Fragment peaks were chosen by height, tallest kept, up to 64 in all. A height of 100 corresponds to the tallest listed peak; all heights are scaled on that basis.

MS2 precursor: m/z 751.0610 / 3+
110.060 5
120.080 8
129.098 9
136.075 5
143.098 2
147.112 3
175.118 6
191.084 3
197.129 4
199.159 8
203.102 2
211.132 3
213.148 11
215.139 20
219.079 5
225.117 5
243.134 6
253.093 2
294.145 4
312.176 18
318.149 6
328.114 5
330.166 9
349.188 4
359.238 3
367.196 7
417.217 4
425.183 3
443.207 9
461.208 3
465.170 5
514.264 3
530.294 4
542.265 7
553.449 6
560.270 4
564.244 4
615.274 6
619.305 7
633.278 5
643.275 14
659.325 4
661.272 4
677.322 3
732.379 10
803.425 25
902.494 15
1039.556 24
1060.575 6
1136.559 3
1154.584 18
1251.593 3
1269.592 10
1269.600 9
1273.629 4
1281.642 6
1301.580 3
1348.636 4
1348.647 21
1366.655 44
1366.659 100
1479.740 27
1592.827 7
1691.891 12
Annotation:
* 175.12 = y1 +R
* 619.31 = y5
* 732.38 = y6 +L
* 803.43 = y7 +A
* 902.49 = y8 +V
* 1039.56 = y9 +H
* 1154.58 = y10 +D
* 1269.60 = y11 +D
* 1366.66 = y12 +P
* 1479.74 = y13 +L
* 1592.83 = y14 +L
* 1691.89 = y15 +V
* 243.13 = b2 +EL
* 330.17 = b3 +S
* 461.21 = b4 +M
* 560.27 = b5 +V
* 514.26 = y4-H2O
* 1136.56 = y10-H2O
* 1251.59 = y11-H2O
* 1348.65 = y12-H2O
* 542.27 = b5-H2O
* 215.14 = a2
* 191.08 = int SM-CO
* 219.08 = int SM
* 253.09 = int DH
* 318.15 = int SMV
* 328.11 = int PDD
* 417.22 = int SMVV
* 465.17 = int PDDH
* 564.24 = int PDDHV
Likeliest peptide: ELSMVVLLPDDHVALSEVER (confidence 99%)
Mods: none
Molecular formula: C98H163N25O33S
Theoretical neutral mass: 2250.1566 Da
Precursor error: +2.0 ppm
Matched intensity: 61%
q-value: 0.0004
Neutral mass: 2250.161 Da

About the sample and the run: Enzyme: trypsin.